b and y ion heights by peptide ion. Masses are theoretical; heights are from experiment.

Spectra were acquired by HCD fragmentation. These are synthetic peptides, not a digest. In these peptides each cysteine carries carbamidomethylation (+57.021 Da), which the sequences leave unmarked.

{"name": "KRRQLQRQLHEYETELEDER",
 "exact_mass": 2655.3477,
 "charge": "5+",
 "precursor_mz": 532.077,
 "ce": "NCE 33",
 "x": [175.119,221.156,304.162,322.874,331.161,419.188,448.941,483.807,491.955,546.310,547.836,548.231,589.324,604.378,623.006,661.315,666.021,672.908,737.429,790.358,818.961,883.482,998.527],
 "intensity": [45,2,100,1,8,38,26,2,67,34,1,53,66,1,18,31,47,4,3,4,2,3,1],
 "label": ["y1","b3^2+","y2","b7^3+","y5^2+","y3","b10^3+","b7^2+","b11^3+","b12^3+","b8^2+","y4","b13^3+","b9^2+","b14^3+","y5","b15^3+","b10^2+","b11^2+","y6","b12^2+","b13^2+","b15^2+"]}

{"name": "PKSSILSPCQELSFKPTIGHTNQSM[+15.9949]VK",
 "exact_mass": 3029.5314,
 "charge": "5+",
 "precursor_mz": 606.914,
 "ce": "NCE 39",
 "x": [147.113,157.097,197.112,226.155,246.181,257.155,313.187,357.213,393.217,400.219,405.740,443.559,480.249,480.732,509.243,513.303,565.785,608.307,614.306,616.309,626.387,664.835,713.419,722.350,728.882,802.417,823.398,845.933,900.472,902.475,960.457,1017.478,1130.562,1231.610,1328.663],
 "intensity": [95,53,3,100,45,6,57,22,14,39,4,4,26,17,20,66,12,13,5,12,27,59,29,30,12,7,44,10,6,7,15,38,6,7,29],
 "label": ["y1","b3^2+","y3^2+","b2","y2","b5^2+","b3","b7^2+","y3","b4","b8^2+","y12^3+","y4","y8^2+","y9^2+","b5","y10^2+","y5","b11^2+","y11^2+","b6","y12^2+","b7","y6","y13^2+","y14^2+","y7","y15^2+","b16^2+","y16^2+","y8","y9","y10","y11","y12"]}

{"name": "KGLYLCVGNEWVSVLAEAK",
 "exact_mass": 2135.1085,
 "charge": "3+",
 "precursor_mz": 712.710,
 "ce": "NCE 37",
 "x": [147.113,186.124,218.150,299.208,347.193,368.197,417.731,418.230,462.271,531.314,567.784,575.355,630.382,660.824,717.414,735.386,816.483,834.454,891.476,1002.562,1005.519,1131.604,1134.561,1320.641],
 "intensity": [19,3,36,9,21,3,2,42,16,45,13,30,18,3,100,25,43,23,13,11,16,2,42,5],
 "label": ["y1","b2","y2","b3","y3","b6^2+","b7^2+","y4","b4","y5","b10^2+","b5","y6","b11^2+","y7","b6","y8","b7","b8","y9","b9","y10","b10","b11"]}

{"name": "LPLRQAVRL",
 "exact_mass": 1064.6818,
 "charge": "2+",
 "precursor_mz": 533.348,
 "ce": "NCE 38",
 "x": [132.102,211.144,467.801,476.806,586.367,679.425,778.493],
 "intensity": [6,4,5,100,5,3,4],
 "label": ["y1","b2","b8^2+","y8^2+","y5","b6","b7"]}